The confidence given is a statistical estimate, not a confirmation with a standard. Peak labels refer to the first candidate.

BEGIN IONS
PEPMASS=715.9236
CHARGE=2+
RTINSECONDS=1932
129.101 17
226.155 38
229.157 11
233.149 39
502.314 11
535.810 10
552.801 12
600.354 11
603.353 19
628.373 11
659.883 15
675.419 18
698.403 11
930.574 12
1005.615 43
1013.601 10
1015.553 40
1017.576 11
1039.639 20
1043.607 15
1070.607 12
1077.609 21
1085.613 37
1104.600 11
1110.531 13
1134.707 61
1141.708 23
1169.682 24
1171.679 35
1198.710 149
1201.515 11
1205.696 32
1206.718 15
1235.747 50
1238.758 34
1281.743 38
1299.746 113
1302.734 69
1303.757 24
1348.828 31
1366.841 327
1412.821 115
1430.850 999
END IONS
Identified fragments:
b2	226.155
y2	233.149
b5	600.354
y10++	603.353
y8	930.574
y9-CH4SO	1013.601
y9	1077.609
b9	1085.613
b10-CH4SO	1134.707
b10	1198.710
y10	1205.696
b11-CH4SO	1235.747
b11-H2O	1281.743
b11	1299.746
y11	1302.734
parent	1430.850
Proposed peptides: {"KPKM[Oxidation]VRDTLLTL": 0.99}
Formula: C63H115N17O18S
Calculated monoisotopic mass: 1429.8327 Da
Precursor error: -0.0 ppm
Matched intensity: 65%
Backbone bonds with an ion: 8 of 11
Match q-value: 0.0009
Protein match: Probable E3 ubiquitin-protein ligase IRF2BPL (IRF2BPL, Q9H1B7)
Residues: 371-382
Species: Homo sapiens
Measured neutral mass: 1429.833 Da

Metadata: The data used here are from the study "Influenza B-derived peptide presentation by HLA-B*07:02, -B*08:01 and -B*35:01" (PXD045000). The sample was sourced from Homo sapiens. Experimental condition: strain: C1R.B*07:02; material: B-lymphoblastoid cells; genotype: transfected with HLA-B*07:02; treatment: uninfected; extract: HLA class I peptides immunopurified with W6/32 antibody; fraction: pool 4. Peptides analyzed as is, no protease digest. Measurements were performed with Q Exactive as the instrument.